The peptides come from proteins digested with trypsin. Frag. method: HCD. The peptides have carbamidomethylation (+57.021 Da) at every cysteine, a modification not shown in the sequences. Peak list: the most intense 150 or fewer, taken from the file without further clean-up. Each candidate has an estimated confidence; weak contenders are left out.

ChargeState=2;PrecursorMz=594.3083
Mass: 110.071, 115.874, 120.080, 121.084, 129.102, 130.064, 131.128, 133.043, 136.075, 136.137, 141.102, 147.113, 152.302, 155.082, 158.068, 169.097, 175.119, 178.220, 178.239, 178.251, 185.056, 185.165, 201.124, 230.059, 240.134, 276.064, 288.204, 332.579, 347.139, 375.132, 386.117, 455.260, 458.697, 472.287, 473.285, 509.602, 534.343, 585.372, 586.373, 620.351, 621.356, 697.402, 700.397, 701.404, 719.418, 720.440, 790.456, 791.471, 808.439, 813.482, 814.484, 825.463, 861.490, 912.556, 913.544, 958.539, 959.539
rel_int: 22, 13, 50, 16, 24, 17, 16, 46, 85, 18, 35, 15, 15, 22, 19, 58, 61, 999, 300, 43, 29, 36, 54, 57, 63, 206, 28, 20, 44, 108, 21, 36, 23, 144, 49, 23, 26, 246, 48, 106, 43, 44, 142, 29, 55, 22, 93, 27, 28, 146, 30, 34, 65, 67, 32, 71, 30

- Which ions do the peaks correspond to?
  175.119 = y1 +R, 472.287 = y4 +PIS, 585.372 = y5 +I, 700.397 = y6 +D, 813.482 = y7 +L, 912.556 = y8 +V, 276.064 = b2 +CD, 375.132 = b3 +V, 455.260 = y4-NH3, 133.043 = a1, 347.139 = a3, 586.373 = y5+i, 701.404 = y6+i, 814.484 = y7+i

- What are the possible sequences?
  {"CDVLDIPISR": 0.99}

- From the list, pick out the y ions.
  y1, y4, y5, y6, y7 and y8.

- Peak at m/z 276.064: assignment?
  The identity of the m/z 276.064 peak is b2: the first 2 residues (CD), charge 1+.

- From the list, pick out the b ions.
  b2 and b3.